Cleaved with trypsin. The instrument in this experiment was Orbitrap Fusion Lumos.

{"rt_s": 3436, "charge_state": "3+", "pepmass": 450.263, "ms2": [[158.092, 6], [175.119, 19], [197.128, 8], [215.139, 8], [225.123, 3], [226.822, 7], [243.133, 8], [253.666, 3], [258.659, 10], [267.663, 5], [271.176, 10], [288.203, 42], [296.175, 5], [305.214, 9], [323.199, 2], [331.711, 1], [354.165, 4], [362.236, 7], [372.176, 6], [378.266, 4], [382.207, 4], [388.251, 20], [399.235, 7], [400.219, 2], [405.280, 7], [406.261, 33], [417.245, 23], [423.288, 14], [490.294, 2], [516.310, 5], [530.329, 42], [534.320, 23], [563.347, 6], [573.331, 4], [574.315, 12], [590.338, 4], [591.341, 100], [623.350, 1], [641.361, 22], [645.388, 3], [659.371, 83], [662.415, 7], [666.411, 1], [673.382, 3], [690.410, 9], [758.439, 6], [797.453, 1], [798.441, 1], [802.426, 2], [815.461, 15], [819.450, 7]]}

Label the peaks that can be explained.
175.119 = y(1) +R | 288.203 = y(2) +I | 417.245 = y(3) +E | 530.329 = y(4) +L | 659.371 = y(5) +E | 758.439 = y(6) +V | 815.461 = y(7) +G | 406.261 = b(1) +(tmtpro)-T | 534.320 = b(2) +Q | 591.341 = b(3) +G | 690.410 = b(4) +V | 819.450 = b(5) +E | 158.092 = y(1)-17 | 271.176 = y(2)-17 | 399.235 = y(3)-18 | 400.219 = y(3)-17 | 641.361 = y(5)-18 | 797.453 = y(7)-18 | 798.441 = y(7)-17 | 516.310 = b(2)-18 | 573.331 = b(3)-18 | 574.315 = b(3)-17 | 673.382 = b(4)-17 | 802.426 = b(5)-17 | 378.266 = a(1) | 563.347 = a(3) | 662.415 = a(4) | 215.139 = int(EL-28) | 225.123 = int(EL-18) | 243.133 = int(EL) | 354.165 = int(ELE-18) | 372.176 = int(ELE) | 305.214 = tag ion

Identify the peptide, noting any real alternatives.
{"(tmtpro)-TQGVELEIR": "near certain"}